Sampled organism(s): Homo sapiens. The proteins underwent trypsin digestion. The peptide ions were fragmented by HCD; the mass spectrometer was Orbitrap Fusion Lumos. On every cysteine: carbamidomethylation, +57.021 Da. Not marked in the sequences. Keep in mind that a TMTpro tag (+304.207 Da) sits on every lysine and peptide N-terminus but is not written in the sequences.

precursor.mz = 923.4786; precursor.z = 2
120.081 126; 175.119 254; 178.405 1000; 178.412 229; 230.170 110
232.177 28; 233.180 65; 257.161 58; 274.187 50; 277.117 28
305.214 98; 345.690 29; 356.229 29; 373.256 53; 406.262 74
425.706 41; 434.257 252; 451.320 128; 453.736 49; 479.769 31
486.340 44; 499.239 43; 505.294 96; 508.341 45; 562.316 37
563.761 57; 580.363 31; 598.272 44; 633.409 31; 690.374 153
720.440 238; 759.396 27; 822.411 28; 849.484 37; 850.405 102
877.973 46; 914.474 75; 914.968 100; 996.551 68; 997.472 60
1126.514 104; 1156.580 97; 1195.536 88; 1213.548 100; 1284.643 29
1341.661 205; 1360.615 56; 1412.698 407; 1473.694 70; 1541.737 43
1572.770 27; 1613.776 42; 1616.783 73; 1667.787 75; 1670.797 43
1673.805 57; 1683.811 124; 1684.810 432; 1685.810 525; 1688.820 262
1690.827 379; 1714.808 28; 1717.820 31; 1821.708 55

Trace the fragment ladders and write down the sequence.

The precursor ion (m/z 923.4786, charge 2+) has a neutral mass of 1844.943 Da.

y-ion series, C-terminus onward, starting at 19.018 (water plus a proton):
y1 175.119: +156.101 = R
y2 274.187: +99.068 = V
y3 373.256: +99.069 = V
y4 486.340: +113.084 = L/I
y5 633.409: +147.069 = F
y6 720.440: +87.031 = S
y7 849.484: +129.044 = E
y8 996.551: +147.067 = F
y9 1156.580: +160.029 = C(+57.02)
y10 1284.643: +128.063 = Q
y11 1341.661: +57.018 = G
y12 1412.698: +71.037 = A
Subtracting the last y ion from MH+: 433.25 = E with the terminal +304.21

b ions, from the N-terminus, starting at a proton (1.007):
b1 434.257: +433.250 = E with the terminal +304.21
b2 505.294: +71.037 = A
b3 562.316: +57.022 = G
b4 690.374: +128.058 = Q
b5 850.405: +160.031 = C(+57.02)
b6 997.472: +147.067 = F
b7 1126.514: +129.042 = E
b8 1213.548: +87.034 = S
b9 1360.615: +147.067 = F
b10 1473.694: +113.079 = L/I
b11 1572.770: +99.076 = V
Last b ion to MH+ minus water: 255.17 = tentatively R + V, order unknown

It matches EAGQCFESFLVVR, which is 1844.942 Da by calculation. Telling L from I takes more than these masses.

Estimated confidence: 99%
Peak labels: 1412.70 [y12] | 175.12 [y1] | 434.26 [b1] | 720.44 [y6] | 1341.66 [y11] | 690.37 [b4] | 120.08 [immonium F] | 1126.51 [b7] | 850.41 [b5] | 914.97 [prec-NH3(2+)] | 1213.55 [b8] | 305.21 [intact tag] | 1156.58 [y9] | 505.29 [b2] | 1195.54 [b8-H2O] | 914.47 [prec-H2O(2+)] | 406.26 [a1] | 1473.69 [b10] | 996.55 [y8] | 997.47 [b6] | 257.16 [y2-NH3] | 1360.62 [b9] | 373.26 [y3] | 274.19 [y2] | 486.34 [y4] | 849.48 [y7] | 562.32 [b3] | 633.41 [y5] | 1284.64 [y10] | 356.23 [y3-NH3] | 277.12 [int(FE)] | 822.41 [a5] | 1572.77 [b11]